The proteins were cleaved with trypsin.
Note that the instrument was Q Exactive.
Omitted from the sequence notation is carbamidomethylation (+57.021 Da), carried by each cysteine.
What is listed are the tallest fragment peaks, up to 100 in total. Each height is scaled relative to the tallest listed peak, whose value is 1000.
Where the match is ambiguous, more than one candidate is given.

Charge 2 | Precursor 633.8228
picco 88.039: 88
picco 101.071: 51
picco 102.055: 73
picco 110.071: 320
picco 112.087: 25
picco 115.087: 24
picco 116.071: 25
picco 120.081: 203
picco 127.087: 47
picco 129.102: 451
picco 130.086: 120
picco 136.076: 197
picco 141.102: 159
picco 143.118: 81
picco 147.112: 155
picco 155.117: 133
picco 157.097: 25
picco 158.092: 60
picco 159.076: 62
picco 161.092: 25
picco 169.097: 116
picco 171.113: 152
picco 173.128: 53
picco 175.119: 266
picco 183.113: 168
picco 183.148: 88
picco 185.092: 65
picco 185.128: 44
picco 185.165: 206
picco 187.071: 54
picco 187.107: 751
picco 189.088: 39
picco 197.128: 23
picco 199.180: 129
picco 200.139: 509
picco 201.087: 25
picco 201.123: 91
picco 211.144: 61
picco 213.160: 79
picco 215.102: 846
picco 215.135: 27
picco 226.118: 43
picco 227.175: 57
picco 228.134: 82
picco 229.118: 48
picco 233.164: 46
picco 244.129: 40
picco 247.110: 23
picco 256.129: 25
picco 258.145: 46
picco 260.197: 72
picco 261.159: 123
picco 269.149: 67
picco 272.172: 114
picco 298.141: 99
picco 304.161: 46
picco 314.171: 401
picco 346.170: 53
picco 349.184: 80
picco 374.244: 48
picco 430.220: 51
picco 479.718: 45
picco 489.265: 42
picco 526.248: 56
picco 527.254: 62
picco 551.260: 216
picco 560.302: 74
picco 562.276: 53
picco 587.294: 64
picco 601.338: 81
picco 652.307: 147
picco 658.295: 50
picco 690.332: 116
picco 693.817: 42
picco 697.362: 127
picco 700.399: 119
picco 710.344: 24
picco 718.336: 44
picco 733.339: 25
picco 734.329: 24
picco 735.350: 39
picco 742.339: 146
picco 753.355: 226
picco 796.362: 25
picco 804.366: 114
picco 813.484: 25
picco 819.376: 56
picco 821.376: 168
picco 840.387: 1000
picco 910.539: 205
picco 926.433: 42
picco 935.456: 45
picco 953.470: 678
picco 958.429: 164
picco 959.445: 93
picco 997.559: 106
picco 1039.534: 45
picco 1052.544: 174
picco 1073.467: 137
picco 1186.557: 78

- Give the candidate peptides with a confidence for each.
  DVVISTTGMTSR
Confidence: high

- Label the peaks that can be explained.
  a1 (88.04), Imm-R-NH3 (112.09), y1-NH3 (158.09), y1 (175.12), a2 (187.11), b2 (215.10), b3 (314.17), y3-NH3 (346.17), y5 (551.26), y6 (652.31), y7-H2O (735.35), y7 (753.36), y8 (840.39), y9-H2O (935.46), y9 (953.47), y10 (1052.54)

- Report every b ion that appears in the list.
  b2 and b3.

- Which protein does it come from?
  2-hydroxyacyl-CoA lyase 2 (MEDL_24594, A0A8S3RW58), residues 282 to 293 (shared; other genes: 1).